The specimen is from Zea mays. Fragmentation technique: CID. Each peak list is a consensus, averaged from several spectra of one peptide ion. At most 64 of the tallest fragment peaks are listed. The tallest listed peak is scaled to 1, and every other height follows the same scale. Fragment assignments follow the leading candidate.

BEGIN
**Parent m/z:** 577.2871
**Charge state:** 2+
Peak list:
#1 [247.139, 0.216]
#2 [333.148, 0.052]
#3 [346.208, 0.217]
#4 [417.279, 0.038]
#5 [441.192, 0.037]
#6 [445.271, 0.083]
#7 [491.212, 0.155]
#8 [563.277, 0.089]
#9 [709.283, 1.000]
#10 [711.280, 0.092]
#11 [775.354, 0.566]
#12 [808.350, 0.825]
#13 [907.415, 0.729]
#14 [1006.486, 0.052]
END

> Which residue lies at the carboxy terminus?
Arginine (R)

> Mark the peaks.
709.283  y7
808.350  y8
907.415  y9
346.208  b3
247.139  b2
491.212  y5
445.271  b4
1006.486  y10
417.279  a4

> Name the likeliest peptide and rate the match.
FVVVMSGSDGR (confident, 99%)

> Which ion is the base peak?
The ion y7 accounts for m/z 709.283: the last 7 residues (MSGSDGR), charge 1+.